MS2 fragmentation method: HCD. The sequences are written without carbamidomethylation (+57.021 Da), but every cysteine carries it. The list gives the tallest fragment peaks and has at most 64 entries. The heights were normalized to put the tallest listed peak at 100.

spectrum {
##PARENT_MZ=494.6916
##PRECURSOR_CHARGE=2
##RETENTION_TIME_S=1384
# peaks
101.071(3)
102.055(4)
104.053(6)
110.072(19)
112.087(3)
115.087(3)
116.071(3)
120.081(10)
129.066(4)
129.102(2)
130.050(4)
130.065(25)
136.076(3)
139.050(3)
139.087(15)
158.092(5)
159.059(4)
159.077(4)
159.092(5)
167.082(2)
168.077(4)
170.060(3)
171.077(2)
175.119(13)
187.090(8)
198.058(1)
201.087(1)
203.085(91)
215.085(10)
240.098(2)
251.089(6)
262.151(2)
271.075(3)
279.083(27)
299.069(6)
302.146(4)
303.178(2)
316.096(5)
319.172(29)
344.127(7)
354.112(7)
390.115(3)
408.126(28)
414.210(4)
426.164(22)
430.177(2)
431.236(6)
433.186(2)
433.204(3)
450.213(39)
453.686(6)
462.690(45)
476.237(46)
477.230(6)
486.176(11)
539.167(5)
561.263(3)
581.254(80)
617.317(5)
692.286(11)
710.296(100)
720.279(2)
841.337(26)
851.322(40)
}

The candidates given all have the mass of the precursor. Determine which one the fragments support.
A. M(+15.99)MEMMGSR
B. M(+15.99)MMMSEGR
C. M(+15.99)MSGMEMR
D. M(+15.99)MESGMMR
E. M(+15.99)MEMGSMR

Choose A, M(+15.99)MEMMGSR.

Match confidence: confident, 98%
Peaks accounted for:
y(1)+ 175.12
y(2)+ 262.15
y(3)+ 319.17
y(4)+ 450.21
y(5)+ 581.25
y(6)+ 710.30
y(7)+ 841.34
b(2)+ 279.08
b(3)+ 408.13
b(4)+ 539.17
y(1)-NH3+ 158.09
y(3)-NH3+ 302.15
y(4)-NH3+ 433.19
y(6)-H2O+ 692.29
b(2)-CH4SO+ 215.09
b(3)-CH4SO+ 344.13
b(3)-H2O+ 390.12
a(2)+ 251.09
precursor-CH4SO++ 462.69
precursor-NH3++ 486.18
imm. E 102.06
imm. M 104.05
imm. R-NH3 112.09